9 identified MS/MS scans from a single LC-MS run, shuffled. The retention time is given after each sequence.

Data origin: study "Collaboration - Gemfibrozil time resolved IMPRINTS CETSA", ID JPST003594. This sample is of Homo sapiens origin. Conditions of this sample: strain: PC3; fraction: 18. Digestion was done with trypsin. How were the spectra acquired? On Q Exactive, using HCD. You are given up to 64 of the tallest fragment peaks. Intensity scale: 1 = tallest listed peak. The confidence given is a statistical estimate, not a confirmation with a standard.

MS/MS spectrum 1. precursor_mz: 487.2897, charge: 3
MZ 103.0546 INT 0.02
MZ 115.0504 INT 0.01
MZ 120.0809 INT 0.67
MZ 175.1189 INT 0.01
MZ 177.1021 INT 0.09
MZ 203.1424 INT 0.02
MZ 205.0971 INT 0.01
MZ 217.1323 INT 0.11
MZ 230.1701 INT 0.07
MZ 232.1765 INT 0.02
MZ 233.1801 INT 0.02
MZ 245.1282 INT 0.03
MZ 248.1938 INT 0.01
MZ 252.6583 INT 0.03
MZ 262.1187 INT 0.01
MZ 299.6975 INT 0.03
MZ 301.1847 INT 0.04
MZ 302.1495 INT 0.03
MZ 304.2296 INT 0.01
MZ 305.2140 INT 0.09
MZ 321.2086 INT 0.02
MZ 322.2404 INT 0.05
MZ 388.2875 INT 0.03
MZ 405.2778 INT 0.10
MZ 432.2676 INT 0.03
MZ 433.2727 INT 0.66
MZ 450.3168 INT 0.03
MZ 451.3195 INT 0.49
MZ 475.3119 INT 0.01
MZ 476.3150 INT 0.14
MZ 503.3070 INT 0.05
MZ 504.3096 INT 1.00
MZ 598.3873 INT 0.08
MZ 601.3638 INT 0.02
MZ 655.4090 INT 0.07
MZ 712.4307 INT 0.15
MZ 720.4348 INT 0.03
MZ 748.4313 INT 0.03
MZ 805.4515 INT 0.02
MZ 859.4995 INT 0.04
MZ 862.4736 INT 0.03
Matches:
1. [TMTpro]-QAPFGGFK[TMTpro] (prob. 99%)
Ion assignments: 115.05 -> GG internal, 120.08 -> F immonium, 177.10 -> FG-CO internal, 205.10 -> FG internal, 217.13 -> PF-CO internal, 245.13 -> PF internal, 262.12 -> FGG internal, 299.70 -> y2 2+, 302.15 -> PFG internal, 305.21 -> cleaved tag, 405.28 -> a1, 433.27 -> b1, 451.32 -> y1, 476.32 -> a2, 504.31 -> b2, 598.39 -> y2, 601.36 -> b3, 655.41 -> y3, 712.43 -> y4, 720.43 -> a4, 748.43 -> b4, 805.45 -> b5, 859.50 -> y5, 862.47 -> b6
tR = 50.7 min

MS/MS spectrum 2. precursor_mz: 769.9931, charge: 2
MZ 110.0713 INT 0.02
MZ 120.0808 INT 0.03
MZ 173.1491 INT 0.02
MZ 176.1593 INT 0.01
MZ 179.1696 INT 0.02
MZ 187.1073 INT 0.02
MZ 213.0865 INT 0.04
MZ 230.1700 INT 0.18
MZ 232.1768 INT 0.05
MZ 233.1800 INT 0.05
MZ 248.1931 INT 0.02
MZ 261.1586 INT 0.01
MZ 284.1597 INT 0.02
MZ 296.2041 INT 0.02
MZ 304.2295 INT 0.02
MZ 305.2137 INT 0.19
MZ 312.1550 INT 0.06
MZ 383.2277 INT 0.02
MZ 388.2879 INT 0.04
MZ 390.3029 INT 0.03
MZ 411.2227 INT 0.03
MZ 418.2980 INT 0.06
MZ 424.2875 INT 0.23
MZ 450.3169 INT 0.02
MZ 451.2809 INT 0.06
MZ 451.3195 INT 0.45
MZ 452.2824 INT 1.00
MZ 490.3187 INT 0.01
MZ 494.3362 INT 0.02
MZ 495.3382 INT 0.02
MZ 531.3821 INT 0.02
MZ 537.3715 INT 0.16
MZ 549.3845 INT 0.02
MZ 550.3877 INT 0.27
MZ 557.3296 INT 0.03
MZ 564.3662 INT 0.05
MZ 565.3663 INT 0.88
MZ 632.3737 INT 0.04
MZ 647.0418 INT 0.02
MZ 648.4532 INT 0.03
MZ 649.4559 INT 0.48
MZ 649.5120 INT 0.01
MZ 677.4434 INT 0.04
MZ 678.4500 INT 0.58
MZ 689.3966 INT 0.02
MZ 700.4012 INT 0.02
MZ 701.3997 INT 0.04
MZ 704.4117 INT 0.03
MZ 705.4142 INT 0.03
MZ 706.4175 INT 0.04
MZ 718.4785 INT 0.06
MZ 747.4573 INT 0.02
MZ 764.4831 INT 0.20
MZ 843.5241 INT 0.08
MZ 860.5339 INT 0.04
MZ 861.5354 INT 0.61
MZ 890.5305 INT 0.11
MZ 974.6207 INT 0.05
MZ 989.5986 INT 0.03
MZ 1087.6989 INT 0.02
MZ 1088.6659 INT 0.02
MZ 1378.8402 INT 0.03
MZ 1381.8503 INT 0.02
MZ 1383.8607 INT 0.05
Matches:
1. [TMTpro]-FIIPN[Deamidated]VVK[TMTpro] (prob. 99%)
Ion assignments: 120.08 -> F immonium, 213.09 -> PN[Deamidated] internal, 305.21 -> cleaved tag, 312.16 -> PN[Deamidated]V internal, 411.22 -> PN[Deamidated]VV internal, 424.29 -> a1, 451.32 -> y1, 452.28 -> b1, 537.37 -> a2, 550.39 -> y2, 565.37 -> b2, 649.46 -> y3, 678.45 -> b3, 747.46 -> y4-NH3, 764.48 -> y4, 861.54 -> y5, 890.53 -> b5, 974.62 -> y6, 989.60 -> b6, 1087.70 -> y7, 1088.67 -> b7
tR = 63.8 min

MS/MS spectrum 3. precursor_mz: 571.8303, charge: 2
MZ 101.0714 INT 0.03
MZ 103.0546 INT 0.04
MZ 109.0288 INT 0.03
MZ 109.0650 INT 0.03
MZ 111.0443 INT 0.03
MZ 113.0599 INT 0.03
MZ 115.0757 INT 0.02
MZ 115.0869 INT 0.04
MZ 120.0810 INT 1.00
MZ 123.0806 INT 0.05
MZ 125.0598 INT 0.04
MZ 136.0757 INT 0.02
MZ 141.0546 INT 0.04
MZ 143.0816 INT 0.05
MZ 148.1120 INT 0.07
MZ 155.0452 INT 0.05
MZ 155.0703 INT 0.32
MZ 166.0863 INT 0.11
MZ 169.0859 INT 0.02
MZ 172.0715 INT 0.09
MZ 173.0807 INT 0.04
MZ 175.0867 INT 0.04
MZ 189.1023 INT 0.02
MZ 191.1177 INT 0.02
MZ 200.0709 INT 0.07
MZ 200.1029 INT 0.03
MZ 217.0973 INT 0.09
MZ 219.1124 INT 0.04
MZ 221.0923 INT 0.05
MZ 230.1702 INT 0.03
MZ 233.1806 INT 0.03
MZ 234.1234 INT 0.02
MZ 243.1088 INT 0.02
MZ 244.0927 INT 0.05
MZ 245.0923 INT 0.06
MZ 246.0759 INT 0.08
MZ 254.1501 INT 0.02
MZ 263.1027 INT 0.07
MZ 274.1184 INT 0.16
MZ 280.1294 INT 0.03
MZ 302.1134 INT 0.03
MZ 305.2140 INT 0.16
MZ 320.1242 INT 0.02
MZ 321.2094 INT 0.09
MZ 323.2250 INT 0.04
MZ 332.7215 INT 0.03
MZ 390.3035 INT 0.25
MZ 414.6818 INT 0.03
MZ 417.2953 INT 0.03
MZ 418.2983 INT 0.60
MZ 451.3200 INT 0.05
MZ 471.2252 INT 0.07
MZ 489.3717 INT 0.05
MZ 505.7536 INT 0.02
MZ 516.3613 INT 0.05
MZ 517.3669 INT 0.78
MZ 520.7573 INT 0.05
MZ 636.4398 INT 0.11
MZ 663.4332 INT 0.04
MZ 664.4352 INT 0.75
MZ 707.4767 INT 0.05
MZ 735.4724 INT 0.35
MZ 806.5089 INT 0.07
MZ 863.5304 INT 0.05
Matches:
1. [TMTpro]-IVFAAGNF (prob. 99%)
Ion assignments: 115.09 -> AA-CO internal, 120.08 -> F immonium, 143.08 -> AA internal, 166.09 -> y1, 172.07 -> GN internal, 191.12 -> FA-CO internal, 200.10 -> AAG internal, 219.11 -> FA internal, 243.11 -> AGN internal, 263.10 -> y2-NH3, 280.13 -> y2, 305.21 -> cleaved tag, 320.12 -> y3-NH3, 390.30 -> a1, 418.30 -> b1, 489.37 -> a2, 517.37 -> b2, 636.44 -> a3, 664.44 -> b3, 707.48 -> a4, 735.47 -> b4, 806.51 -> b5, 863.53 -> b6
tR = 71.9 min

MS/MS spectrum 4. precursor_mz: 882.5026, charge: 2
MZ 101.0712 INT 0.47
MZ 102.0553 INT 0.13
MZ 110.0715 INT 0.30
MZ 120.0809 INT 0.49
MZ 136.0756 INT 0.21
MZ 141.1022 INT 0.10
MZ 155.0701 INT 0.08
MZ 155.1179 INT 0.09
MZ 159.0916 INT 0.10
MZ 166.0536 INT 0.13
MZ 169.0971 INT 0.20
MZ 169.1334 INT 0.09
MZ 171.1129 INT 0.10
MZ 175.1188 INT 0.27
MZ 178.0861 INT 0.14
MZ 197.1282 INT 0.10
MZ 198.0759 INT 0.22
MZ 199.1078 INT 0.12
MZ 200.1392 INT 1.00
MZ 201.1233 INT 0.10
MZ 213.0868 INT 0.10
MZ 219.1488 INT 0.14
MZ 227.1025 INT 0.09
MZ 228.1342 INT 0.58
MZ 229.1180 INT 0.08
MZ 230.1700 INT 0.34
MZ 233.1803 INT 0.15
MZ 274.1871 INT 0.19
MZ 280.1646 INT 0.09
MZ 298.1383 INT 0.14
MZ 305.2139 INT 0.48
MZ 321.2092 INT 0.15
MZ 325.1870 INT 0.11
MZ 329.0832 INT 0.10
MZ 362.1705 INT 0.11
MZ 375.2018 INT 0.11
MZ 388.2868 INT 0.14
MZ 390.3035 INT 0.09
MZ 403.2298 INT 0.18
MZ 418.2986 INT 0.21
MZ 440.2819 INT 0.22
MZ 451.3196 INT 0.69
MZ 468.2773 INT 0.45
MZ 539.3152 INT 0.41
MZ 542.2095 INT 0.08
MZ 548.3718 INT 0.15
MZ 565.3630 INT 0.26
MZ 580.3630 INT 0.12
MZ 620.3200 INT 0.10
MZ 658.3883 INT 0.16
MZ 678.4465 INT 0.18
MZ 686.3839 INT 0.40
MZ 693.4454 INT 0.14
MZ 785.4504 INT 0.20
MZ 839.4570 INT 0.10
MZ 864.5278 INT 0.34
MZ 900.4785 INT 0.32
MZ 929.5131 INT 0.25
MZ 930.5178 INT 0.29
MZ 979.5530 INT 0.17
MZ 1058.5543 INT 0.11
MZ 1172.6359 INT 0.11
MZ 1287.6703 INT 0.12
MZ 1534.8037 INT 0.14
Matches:
1. [TMTpro]-YAFVN[Deamidated]WINK[TMTpro] (prob. 99%)
Ion assignments: 120.08 -> F immonium, 136.08 -> Y immonium, 159.09 -> W immonium, 305.21 -> cleaved tag, 362.17 -> FVN[Deamidated] internal, 440.28 -> a1, 451.32 -> y1, 468.28 -> b1, 539.32 -> b2, 565.36 -> y2, 658.39 -> a3, 678.45 -> y3, 686.38 -> b3, 785.45 -> b4, 864.53 -> y4, 900.48 -> b5, 979.55 -> y5
tR = 65.1 min

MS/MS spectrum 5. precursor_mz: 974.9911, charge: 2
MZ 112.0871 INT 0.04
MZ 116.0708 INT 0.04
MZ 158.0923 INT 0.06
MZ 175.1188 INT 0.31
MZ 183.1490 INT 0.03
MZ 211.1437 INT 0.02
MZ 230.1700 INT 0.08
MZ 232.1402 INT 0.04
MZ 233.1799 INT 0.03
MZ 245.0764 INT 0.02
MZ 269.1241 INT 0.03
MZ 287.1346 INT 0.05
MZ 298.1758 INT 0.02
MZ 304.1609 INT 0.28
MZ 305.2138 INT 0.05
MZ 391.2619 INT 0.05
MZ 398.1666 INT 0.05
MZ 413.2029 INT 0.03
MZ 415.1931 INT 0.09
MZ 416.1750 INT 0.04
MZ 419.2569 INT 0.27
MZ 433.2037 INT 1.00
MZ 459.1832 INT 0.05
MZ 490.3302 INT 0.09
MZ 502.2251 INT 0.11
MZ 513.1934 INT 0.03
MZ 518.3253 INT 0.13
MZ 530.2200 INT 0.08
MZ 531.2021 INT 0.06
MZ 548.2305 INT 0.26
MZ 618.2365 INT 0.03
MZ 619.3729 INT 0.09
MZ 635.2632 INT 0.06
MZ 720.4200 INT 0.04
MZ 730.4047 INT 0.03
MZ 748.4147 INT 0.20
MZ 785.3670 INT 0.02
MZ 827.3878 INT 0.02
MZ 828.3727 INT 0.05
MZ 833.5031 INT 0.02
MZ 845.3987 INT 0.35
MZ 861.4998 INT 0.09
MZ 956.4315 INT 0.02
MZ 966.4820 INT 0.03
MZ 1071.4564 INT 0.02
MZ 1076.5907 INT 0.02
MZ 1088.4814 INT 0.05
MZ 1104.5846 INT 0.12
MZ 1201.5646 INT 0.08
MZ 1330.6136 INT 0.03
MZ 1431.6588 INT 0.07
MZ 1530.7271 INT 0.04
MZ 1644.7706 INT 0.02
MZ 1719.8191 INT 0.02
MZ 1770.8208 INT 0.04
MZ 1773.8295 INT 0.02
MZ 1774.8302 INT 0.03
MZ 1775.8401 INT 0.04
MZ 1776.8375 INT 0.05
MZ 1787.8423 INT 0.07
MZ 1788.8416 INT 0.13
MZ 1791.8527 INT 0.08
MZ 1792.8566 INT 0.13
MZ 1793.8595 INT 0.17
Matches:
1. [TMTpro]-NVTELNEPLSN[Deamidated]EER (prob. 99%)
Ion assignments: 112.09 -> R-NH3 immonium, 158.09 -> y1-NH3, 175.12 -> y1, 183.15 -> PL-CO internal, 211.14 -> PL internal, 245.08 -> N[Deamidated]E internal, 287.13 -> y2-NH3, 298.18 -> PLS internal, 304.16 -> y2, 305.21 -> cleaved tag, 391.26 -> a1, 413.20 -> PLSN[Deamidated] internal, 415.19 -> y3-H2O, 416.18 -> y3-NH3, 419.26 -> b1, 433.20 -> y3, 490.33 -> a2, 518.33 -> b2, 530.22 -> y4-H2O, 531.20 -> y4-NH3, 548.23 -> y4, 618.24 -> y5-NH3, 619.37 -> b3, 635.26 -> y5, 720.42 -> a4, 730.40 -> b4-H2O, 748.41 -> b4, 827.39 -> y7-H2O, 828.37 -> y7-NH3, 833.50 -> a5, 845.40 -> y7, 861.50 -> b5, 956.43 -> y8-H2O, 966.48 -> prec-NH3 2+, 1071.46 -> y9-NH3, 1076.59 -> a7, 1088.48 -> y9, 1104.58 -> b7, 1201.56 -> y10, 1330.61 -> y11, 1431.66 -> y12, 1530.73 -> y13
tR = 46.9 min

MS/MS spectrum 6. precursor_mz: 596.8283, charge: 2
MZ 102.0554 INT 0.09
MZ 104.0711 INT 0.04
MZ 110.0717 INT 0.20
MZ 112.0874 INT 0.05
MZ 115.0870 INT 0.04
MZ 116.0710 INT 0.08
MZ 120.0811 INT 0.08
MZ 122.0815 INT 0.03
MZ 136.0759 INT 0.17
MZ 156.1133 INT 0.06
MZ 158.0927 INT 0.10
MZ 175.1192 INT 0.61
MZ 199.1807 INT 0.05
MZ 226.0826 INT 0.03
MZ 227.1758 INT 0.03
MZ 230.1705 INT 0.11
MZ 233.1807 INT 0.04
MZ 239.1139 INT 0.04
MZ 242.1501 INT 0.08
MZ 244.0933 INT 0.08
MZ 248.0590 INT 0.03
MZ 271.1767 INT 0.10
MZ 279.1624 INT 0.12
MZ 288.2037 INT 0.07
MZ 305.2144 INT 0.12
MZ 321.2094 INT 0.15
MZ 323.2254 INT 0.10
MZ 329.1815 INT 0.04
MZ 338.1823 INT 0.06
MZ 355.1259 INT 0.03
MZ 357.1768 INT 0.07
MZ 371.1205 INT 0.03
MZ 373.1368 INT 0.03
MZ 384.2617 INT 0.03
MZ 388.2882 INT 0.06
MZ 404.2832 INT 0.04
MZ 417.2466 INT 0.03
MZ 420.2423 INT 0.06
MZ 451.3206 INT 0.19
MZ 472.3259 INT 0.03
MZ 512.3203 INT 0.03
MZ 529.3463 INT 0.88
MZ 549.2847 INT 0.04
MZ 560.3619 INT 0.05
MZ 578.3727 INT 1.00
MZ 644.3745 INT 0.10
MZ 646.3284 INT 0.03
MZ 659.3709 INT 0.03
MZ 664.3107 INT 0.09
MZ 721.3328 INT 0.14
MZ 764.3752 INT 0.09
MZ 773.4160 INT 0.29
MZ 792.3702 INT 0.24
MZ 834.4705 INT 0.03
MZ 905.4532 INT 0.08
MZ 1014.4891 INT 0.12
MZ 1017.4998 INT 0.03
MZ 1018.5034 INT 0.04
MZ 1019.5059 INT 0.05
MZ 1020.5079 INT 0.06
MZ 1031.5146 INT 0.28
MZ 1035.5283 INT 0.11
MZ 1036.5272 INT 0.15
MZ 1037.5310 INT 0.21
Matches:
1. [TMTpro]-DEN[Deamidated]GALIR (prob. 99%)
Ion assignments: 102.06 -> E immonium, 112.09 -> R-NH3 immonium, 158.09 -> y1-NH3, 175.12 -> y1, 242.15 -> GAL internal, 244.09 -> N[Deamidated]GA internal, 271.18 -> y2-NH3, 288.20 -> y2, 305.21 -> cleaved tag, 357.18 -> N[Deamidated]GAL internal, 373.14 -> EN[Deamidated]GA internal, 384.26 -> y3-NH3, 420.24 -> b1, 472.33 -> y4, 512.32 -> y5-NH3, 529.35 -> y5, 549.28 -> b2, 644.37 -> y6, 664.31 -> b3, 721.33 -> b4, 764.38 -> a5, 773.42 -> y7, 792.37 -> b5, 905.45 -> b6
tR = 37.4 min

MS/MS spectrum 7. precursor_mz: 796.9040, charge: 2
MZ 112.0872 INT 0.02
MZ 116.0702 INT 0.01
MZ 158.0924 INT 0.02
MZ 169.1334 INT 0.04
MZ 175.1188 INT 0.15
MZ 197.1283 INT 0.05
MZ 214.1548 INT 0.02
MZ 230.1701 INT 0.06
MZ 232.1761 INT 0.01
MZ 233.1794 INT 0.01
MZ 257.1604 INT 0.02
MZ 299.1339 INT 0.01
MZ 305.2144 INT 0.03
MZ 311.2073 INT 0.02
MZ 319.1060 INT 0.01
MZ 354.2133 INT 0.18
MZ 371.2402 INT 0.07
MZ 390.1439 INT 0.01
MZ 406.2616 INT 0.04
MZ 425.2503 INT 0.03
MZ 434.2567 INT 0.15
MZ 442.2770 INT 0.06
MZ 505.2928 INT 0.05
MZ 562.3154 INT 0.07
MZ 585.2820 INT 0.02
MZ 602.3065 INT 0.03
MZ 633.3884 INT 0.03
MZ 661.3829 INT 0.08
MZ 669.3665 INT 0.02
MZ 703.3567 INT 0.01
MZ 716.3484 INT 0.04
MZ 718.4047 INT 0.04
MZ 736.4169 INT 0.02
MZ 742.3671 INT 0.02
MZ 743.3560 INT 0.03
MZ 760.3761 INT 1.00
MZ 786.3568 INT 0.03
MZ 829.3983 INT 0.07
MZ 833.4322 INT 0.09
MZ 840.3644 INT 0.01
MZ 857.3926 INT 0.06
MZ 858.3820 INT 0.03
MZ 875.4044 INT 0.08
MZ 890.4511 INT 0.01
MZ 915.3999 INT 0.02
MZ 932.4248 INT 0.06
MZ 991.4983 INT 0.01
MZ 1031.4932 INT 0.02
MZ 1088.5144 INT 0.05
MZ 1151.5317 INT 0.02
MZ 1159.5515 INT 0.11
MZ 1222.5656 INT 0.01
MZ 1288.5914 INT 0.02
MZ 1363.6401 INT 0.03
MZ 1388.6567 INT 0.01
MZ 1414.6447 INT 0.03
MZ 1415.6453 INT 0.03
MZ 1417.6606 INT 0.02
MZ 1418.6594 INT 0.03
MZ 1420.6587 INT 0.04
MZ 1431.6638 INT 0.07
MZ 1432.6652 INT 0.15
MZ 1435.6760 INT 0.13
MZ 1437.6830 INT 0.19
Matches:
1. [TMTpro]-EAGVGN[Deamidated]GTC[Carbamidomethyl]APVR (prob. 99%)
Ion assignments: 112.09 -> R-NH3 immonium, 158.09 -> y1-NH3, 169.13 -> PV-CO internal, 175.12 -> y1, 197.13 -> PV internal, 257.16 -> y2-NH3, 305.21 -> cleaved tag, 319.11 -> GTC[Carbamidomethyl] internal, 354.21 -> y3-NH3, 371.24 -> y3, 390.14 -> GTC[Carbamidomethyl]A internal, 406.26 -> a1, 425.25 -> y4-NH3, 434.26 -> b1, 442.28 -> y4, 505.29 -> b2, 562.32 -> b3, 585.28 -> y5-NH3, 602.31 -> y5, 633.39 -> a4, 661.38 -> b4, 703.36 -> y6, 718.40 -> b5, 742.37 -> y7-H2O, 743.36 -> y7-NH3, 760.38 -> y7, 833.43 -> b6, 857.39 -> y8-H2O, 858.38 -> y8-NH3, 875.40 -> y8, 890.45 -> b7, 915.40 -> y9-NH3, 932.42 -> y9, 991.50 -> b8, 1031.49 -> y10, 1088.51 -> y11, 1151.53 -> b9, 1159.55 -> y12, 1222.57 -> b10
tR = 34.8 min

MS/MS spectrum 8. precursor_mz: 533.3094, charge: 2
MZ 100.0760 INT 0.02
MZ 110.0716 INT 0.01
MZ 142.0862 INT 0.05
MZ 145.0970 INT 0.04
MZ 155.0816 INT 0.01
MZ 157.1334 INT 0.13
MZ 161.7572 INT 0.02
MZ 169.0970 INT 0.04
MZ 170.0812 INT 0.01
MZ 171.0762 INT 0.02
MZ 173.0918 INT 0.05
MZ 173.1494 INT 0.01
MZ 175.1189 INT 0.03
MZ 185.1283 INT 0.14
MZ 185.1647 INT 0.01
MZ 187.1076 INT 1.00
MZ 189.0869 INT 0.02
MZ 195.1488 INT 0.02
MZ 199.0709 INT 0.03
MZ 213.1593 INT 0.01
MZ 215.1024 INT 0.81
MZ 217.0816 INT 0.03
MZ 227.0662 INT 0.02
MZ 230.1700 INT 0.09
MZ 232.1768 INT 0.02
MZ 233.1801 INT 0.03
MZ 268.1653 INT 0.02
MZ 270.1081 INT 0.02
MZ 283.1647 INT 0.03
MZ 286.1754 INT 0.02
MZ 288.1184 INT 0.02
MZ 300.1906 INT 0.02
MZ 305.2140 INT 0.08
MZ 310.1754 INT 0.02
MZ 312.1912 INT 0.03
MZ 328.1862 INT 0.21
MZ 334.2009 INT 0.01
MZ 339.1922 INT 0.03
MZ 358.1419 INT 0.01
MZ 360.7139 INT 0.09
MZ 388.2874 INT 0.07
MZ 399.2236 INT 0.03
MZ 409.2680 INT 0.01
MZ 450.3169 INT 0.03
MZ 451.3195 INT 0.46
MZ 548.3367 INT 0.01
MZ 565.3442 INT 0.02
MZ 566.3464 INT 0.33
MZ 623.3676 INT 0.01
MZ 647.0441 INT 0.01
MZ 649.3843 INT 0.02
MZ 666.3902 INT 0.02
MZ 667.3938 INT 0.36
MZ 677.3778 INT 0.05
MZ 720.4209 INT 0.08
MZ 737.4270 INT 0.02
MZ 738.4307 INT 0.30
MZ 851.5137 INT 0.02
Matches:
1. DVIATDK[TMTpro] (prob. 98%)
Ion assignments: 145.10 -> AT-CO internal, 155.08 -> AT-H2O internal, 157.13 -> IA-CO internal, 173.09 -> AT internal, 185.13 -> IA internal, 185.16 -> VI-CO internal, 187.11 -> a2, 189.09 -> TD-CO internal, 199.07 -> TD-H2O internal, 213.16 -> VI internal, 215.10 -> b2, 217.08 -> TD internal, 268.17 -> IAT-H2O internal, 270.11 -> ATD-H2O internal, 286.18 -> IAT internal, 288.12 -> ATD internal, 300.19 -> a3, 305.21 -> cleaved tag, 310.18 -> b3-H2O, 328.19 -> b3, 360.71 -> y4-H2O 2+, 399.22 -> b4, 451.32 -> y1, 548.34 -> y2-H2O, 566.35 -> y2, 649.38 -> y3-H2O, 667.39 -> y3, 720.42 -> y4-H2O, 738.43 -> y4, 851.51 -> y5
tR = 34.8 min

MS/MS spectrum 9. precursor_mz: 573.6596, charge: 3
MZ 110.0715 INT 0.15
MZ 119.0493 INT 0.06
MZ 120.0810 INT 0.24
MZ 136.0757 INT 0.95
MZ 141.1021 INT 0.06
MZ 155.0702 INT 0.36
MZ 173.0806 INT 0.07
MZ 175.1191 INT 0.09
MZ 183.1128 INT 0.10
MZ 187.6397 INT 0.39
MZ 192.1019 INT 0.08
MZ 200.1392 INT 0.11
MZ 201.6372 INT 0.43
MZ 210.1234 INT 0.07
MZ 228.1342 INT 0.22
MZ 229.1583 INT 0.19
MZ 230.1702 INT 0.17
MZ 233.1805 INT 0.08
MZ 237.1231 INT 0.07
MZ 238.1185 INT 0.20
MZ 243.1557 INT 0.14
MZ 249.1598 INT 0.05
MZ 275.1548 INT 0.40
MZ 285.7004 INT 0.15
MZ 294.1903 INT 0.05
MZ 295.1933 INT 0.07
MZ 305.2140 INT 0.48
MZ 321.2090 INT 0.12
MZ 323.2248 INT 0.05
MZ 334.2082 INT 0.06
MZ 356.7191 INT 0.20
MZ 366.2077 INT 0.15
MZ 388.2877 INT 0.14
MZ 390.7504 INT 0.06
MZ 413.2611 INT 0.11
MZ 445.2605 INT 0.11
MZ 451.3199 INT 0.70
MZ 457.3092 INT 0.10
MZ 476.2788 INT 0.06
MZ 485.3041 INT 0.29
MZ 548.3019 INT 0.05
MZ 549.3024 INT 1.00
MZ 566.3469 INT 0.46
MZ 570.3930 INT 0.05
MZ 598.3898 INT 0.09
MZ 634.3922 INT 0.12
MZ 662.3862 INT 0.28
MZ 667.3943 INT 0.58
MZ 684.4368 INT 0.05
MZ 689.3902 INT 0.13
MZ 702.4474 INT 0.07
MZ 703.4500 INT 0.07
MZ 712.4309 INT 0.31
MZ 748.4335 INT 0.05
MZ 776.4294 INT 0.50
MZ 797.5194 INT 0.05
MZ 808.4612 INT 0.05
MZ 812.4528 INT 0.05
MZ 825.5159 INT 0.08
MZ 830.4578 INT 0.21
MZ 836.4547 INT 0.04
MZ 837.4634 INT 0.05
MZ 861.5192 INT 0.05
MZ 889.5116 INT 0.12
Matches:
1. [TMTpro]-PM[Oxidation]INLYTDK[TMTpro] (prob. 99%)
Ion assignments: 136.08 -> Y immonium, 200.14 -> IN-CO internal, 228.13 -> IN internal, 305.21 -> cleaved tag, 451.32 -> y1, 485.30 -> b2-CH4SO, 549.30 -> b2, 566.35 -> y2, 598.39 -> b3-CH4SO, 634.39 -> a3, 662.39 -> b3, 667.39 -> y3, 712.43 -> b4-CH4SO, 748.43 -> a4, 776.43 -> b4, 812.45 -> y4-H2O, 825.52 -> b5-CH4SO, 830.46 -> y4, 861.52 -> a5, 889.51 -> b5
tR = 51.8 min